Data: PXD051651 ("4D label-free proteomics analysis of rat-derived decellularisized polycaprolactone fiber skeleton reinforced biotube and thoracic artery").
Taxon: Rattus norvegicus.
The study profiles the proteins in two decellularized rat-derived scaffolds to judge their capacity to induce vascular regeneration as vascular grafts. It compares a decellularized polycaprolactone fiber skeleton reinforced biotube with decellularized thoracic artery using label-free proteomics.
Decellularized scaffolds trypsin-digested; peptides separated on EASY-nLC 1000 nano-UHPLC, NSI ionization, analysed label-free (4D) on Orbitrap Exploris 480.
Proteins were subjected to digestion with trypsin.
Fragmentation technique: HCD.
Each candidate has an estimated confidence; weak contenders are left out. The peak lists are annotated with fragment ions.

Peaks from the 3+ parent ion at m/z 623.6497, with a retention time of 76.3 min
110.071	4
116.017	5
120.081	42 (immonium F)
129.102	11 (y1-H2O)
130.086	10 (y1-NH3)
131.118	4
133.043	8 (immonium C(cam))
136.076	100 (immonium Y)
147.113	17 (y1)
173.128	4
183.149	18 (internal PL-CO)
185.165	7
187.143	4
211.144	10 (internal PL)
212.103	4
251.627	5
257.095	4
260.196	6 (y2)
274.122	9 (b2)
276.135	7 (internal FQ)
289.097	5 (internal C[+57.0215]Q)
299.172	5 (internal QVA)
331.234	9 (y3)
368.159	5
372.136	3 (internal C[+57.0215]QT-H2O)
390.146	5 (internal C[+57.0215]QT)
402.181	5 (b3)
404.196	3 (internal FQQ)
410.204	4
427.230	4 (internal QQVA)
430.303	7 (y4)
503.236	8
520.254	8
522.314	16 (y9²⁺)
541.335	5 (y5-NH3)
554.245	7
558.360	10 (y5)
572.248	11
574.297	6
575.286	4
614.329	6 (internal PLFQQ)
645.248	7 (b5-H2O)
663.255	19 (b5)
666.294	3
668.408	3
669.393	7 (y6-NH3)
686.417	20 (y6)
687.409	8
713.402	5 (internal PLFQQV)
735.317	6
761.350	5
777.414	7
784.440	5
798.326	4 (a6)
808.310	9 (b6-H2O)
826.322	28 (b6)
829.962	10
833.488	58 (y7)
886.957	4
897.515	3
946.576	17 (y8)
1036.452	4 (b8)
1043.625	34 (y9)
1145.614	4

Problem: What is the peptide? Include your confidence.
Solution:
1) LC[+57.0215]QTC[+57.0215]YPLFQQVAIK	99%

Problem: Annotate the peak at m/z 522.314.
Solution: You are looking at y9²⁺ at m/z 522.314, which corresponds to the last 9 residues (PLFQQVAIK), charge 2+.

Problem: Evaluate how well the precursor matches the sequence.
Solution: The calculated value is m/z 623.6514, and the resulting error is -2.8 ppm.

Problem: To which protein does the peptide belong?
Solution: Osteoclastogenesis associated transmembrane protein 1 (Ostm1, Q4QQU9), residues 115 to 129 (other genes whose proteins hold it: 1).